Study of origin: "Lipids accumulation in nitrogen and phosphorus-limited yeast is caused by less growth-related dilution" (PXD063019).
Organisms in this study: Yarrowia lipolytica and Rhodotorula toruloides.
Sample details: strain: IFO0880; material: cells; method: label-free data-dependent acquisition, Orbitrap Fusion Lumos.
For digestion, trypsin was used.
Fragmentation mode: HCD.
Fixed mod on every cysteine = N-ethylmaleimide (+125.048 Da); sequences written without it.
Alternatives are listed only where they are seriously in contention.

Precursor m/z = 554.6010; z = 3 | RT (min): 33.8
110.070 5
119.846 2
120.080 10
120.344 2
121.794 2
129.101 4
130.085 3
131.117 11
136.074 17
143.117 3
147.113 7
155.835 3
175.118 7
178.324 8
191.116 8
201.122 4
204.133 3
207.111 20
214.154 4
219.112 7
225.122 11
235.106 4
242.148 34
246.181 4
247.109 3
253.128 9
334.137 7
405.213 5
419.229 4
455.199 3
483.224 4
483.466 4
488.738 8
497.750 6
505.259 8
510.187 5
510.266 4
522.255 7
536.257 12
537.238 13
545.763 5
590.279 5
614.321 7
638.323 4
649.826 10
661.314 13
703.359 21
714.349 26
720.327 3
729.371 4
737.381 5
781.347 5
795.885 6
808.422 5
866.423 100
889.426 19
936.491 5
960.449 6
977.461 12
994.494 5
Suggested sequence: AYEAYQQAVYRDGK
Confidence: 99%
PTMs: none
Formula: C74H108N20O24
Theoretical neutral mass: 1660.7845 Da
Bonds covered: 10 of 13
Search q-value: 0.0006
Order not fixed by the main ion series: Y5-Q6, Y10-D12
Marked peaks: 714.349: y12++ | 207.111: a2+ | 136.074: immonium Y | 649.826: y11++ | 614.321: y10++ | 147.113: y1+ | 795.885: y13++ | 936.491: y8+ | 737.381: y6+ | 808.422: y7+ | 638.323: y5+ | 129.101: y1-H2O+ | 235.106: b2+ | 204.133: y2+ | 130.085: y1-NH3+